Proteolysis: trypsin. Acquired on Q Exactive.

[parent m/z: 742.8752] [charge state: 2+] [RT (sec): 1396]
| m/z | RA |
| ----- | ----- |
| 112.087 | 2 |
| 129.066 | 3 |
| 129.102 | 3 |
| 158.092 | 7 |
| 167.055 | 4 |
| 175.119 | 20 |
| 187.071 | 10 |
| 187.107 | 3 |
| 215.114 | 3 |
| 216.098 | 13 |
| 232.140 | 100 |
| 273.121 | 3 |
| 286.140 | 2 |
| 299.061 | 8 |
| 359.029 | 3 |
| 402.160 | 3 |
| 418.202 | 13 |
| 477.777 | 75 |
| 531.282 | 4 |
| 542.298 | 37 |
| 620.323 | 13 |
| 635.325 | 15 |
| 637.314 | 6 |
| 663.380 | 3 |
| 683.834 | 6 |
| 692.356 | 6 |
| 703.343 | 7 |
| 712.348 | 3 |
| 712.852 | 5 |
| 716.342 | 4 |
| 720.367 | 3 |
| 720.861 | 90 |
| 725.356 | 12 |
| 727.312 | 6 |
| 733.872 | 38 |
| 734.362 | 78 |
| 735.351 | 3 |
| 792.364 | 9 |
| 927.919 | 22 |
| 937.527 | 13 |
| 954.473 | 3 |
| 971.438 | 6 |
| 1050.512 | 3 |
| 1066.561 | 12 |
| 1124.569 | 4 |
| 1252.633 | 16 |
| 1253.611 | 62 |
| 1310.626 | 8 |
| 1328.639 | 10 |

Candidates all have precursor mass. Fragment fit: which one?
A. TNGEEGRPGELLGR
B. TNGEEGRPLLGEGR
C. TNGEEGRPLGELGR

B

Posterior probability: 99%
Peaks accounted for: 112.087 (imm. R-NH3), 158.092 (y1-NH3+), 175.119 (y1+), 187.071 (int. GE), 215.114 (y2-NH3+), 216.098 (b2+), 232.140 (y2+), 273.121 (b3+), 402.160 (b4+), 418.202 (y4+), 477.777 (y9++), 531.282 (y5+), 542.298 (y10++), 635.325 (y12++), 683.834 (y13-NH3++), 692.356 (y13++), 727.312 (b7-NH3+), 733.872 (precursor-H2O++), 734.362 (precursor-NH3++), 937.527 (y9-NH3+), 954.473 (b9+), 1050.512 (b10-NH3+), 1066.561 (y10-NH3+), 1124.569 (b11+), 1252.633 (y12-NH3+), 1253.611 (b12+), 1310.626 (b13+)